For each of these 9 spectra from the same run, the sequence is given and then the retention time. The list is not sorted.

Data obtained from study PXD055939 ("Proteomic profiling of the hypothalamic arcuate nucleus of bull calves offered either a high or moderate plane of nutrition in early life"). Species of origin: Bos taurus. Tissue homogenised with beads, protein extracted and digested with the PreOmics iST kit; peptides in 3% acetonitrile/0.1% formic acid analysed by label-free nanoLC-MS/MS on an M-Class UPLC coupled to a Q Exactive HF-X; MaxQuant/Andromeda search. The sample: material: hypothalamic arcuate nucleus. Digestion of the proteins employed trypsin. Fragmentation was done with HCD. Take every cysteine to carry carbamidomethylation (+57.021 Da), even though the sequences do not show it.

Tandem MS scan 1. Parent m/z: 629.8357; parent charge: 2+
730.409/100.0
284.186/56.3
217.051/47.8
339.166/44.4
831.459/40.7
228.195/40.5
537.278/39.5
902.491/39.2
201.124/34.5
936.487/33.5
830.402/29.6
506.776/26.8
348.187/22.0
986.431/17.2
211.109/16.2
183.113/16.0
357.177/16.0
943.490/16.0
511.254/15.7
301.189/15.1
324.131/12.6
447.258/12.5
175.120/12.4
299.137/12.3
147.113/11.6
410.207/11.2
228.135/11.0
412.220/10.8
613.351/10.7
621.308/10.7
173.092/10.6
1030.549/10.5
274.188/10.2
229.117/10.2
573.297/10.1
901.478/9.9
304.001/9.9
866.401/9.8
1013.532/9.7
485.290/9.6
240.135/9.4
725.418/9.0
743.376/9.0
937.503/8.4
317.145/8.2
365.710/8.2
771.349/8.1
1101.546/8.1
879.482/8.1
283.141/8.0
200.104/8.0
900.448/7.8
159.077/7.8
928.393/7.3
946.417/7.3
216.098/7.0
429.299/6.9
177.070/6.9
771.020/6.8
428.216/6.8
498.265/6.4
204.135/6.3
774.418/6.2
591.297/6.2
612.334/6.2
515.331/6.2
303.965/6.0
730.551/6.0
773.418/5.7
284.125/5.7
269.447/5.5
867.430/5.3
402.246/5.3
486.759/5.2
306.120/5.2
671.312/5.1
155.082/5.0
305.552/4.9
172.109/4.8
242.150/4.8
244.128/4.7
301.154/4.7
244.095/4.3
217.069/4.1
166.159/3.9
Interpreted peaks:
y1 +K 147.113
y3 +SN 348.187
y4 +V 447.258
y7 +PSV 730.409
y7²⁺ 365.710
y8 +T 831.459
y9 +A 902.491
y10 +Q 1030.549
b2 +EV 229.117
b3 +Q 357.177
b4 +A 428.216
y2-NH3 244.128
y10-NH3 1013.532
y10-H2O²⁺ 506.776
b2-H2O 211.109
b3-H2O 339.166
b4-H2O 410.207
b5-H2O 511.254
a2 201.124
Candidate: EVQATPSVVSNK (99%)
Elution time: 29.7 minutes

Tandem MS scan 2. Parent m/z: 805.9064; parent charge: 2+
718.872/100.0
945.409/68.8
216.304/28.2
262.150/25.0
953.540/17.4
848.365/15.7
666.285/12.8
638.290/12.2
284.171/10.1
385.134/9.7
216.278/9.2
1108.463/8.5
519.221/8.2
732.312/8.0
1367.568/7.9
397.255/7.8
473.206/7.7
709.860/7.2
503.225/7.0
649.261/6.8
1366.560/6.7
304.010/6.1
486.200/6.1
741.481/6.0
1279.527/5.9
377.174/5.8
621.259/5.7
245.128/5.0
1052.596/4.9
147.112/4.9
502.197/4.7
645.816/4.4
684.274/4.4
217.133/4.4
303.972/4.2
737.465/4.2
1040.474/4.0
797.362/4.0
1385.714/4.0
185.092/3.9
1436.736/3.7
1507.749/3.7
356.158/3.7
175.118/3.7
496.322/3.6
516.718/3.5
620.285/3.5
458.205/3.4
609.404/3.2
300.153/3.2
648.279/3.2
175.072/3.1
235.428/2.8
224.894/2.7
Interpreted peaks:
y1 +K 147.112
y2 +H 284.171
y3 +I 397.255
y4 +V 496.322
y5 +L 609.404
y6 +Q 737.465
y8 +SE 953.540
y13 1436.736
y13²⁺ 718.872
b2 +SS 175.072
y13-H2O²⁺ 709.860
int(PGDD) 385.134
Candidate: SSPGDDVSEQLVIHK (99%)
Looks chimeric with: FPSGNYPPCVDDSR [z=2] - y1 175.118, b2 245.128, y2 262.150, b5 503.225, b6 666.285, y8 945.409, y9 1108.463, y11 1279.527, y12 1366.560
Elution time: 48.3 minutes

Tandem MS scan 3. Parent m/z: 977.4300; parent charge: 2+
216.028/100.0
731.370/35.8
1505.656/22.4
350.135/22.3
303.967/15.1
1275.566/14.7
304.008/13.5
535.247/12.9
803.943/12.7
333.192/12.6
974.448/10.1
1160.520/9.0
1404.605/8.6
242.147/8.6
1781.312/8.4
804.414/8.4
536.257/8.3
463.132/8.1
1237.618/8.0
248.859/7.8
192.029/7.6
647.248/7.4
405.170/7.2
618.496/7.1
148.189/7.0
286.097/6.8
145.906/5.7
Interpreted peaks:
y2 +WK 333.192
y4 +SD 535.247
y6 +PV 731.370
y8 +DQ 974.448
y9 +W 1160.520
y10 +D 1275.566
y11 +E 1404.605
y12 +T 1505.656
b3 +EGY 350.135
Candidate: EGYVTEDWDQPVSDWK (99%)
Elution time: 78.7 minutes

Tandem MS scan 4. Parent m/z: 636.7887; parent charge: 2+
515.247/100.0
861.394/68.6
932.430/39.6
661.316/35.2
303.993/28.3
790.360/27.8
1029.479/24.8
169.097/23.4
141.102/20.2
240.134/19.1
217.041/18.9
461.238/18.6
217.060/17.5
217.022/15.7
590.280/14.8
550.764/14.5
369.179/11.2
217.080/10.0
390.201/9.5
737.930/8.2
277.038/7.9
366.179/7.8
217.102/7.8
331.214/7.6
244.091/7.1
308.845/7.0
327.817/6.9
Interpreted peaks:
y3 +NEK 390.201
y4 +A 461.238
y5 +E 590.280
y6 +A 661.316
y7 +E 790.360
y8 +A 861.394
y9 +A 932.430
y10 +P 1029.479
y10²⁺ 515.247
y11²⁺ +A 550.764
b3 +GDA 244.091
int(AP-CO) 141.102
int(AP) 169.097
int(APA) 240.134
int(PAAE) 369.179
Candidate: GDAPAAEAEANEK (99%)
Elution time: 19.2 minutes

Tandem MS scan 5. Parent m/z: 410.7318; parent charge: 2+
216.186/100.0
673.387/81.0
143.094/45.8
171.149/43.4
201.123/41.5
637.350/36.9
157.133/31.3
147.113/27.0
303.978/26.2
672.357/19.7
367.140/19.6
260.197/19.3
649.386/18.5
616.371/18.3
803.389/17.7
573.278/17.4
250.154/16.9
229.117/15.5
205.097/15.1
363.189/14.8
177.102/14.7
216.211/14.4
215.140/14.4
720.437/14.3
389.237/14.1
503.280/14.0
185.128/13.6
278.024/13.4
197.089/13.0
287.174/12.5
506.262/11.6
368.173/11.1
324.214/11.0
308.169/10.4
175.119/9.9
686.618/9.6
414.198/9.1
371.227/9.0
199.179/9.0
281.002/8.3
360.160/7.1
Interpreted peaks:
y1 +K 147.113
y2 +L 260.197
y3 +E 389.237
y4 +N 503.280
y5 +L 616.371
y6 +G 673.387
b2 +FG 205.097
y3-H2O 371.227
a2 177.102
int(GLNE) 414.198
Candidate: FGLNELK (99%)
Elution time: 57.4 minutes

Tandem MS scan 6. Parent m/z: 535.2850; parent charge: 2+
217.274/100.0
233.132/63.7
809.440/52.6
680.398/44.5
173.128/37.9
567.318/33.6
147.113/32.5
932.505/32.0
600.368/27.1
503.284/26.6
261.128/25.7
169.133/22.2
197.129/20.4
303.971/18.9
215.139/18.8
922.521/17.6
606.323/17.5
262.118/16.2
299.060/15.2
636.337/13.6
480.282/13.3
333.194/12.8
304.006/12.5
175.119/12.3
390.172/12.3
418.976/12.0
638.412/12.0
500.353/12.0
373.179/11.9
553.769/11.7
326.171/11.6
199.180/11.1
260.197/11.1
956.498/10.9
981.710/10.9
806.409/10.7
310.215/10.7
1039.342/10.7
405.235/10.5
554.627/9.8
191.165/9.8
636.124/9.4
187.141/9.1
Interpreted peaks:
y1 +K 147.113
y2 +L 260.197
y4 +GY 480.282
y5 +S 567.318
y6 +L 680.398
y7 +E 809.440
y8 +L 922.521
b2 +M[Oxidation]L 261.128
b3 +E 390.172
b2-CH4SO 197.129
b3-CH4SO 326.171
a2 233.132
p-CH4SO²⁺ 503.284
Candidate: M[Oxidation]LELSGYLK (99%)
Elution time: 67.6 minutes

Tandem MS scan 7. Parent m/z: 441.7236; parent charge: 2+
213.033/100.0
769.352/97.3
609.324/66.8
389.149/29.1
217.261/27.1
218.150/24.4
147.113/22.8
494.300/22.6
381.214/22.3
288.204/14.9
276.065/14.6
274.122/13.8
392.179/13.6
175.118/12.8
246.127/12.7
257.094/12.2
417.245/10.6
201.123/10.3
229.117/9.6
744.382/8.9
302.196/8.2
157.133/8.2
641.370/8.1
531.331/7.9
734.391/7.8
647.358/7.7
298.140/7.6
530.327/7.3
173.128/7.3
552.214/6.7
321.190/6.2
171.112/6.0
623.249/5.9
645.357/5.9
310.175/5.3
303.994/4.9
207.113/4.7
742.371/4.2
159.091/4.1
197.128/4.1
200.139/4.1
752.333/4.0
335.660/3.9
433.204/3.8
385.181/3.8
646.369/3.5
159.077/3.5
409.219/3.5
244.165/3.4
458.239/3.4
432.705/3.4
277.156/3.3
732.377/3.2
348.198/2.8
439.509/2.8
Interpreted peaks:
y1 +K 147.113
y2 +A 218.150
y3 +Y 381.214
y4 +L 494.300
y5 +D 609.324
y6 +C 769.352
y6²⁺ 385.181
b2 +LC 274.122
b3 +D 389.149
y2-H2O 200.139
y2-NH3 201.123
y6-NH3 752.333
a2 246.127
int(DL) 229.117
int(CD) 276.065
int(LY) 277.156
int(DLY) 392.179
int(CDLY) 552.214
Candidate: LCDLYAK (99%)
Elution time: 33.1 minutes

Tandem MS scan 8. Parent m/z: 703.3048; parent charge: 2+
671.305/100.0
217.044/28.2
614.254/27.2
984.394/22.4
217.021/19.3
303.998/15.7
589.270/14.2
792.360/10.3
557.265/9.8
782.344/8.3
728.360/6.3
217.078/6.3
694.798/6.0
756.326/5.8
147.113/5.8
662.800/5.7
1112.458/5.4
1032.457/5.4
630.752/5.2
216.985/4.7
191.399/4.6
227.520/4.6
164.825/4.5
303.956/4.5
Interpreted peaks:
y1 +K 147.113
y7 792.360
y10²⁺ +NRD 589.270
b5 614.254
b7 +PA 782.344
b9 +SD 984.394
b10 +Q 1112.458
y7-CH4SO 728.360
y10-CH4SO²⁺ 557.265
p-CH4SO²⁺ 671.305
p-NH3²⁺ 694.798
Candidate: [Acetyl]-ADNRDPASDQM[Oxidation]K (99%)
Elution time: 16.6 minutes

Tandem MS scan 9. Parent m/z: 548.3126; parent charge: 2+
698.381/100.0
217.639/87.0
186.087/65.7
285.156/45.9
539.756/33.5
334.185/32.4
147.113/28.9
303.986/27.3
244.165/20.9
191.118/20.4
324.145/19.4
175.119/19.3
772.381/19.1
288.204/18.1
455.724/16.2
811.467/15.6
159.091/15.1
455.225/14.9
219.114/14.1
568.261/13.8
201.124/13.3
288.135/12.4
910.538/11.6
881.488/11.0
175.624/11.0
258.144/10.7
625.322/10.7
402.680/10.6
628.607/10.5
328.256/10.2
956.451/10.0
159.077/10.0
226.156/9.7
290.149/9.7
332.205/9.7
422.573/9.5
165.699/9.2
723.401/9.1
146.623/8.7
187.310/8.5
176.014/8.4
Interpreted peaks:
y1 +R 175.119
y2 +I 288.204
y6 698.381
y7 +I 811.467
y8 +V 910.538
b2 +GQ 186.087
b3 +V 285.156
Candidate: GQVIPTPDIR (99%)
Elution time: 57.6 minutes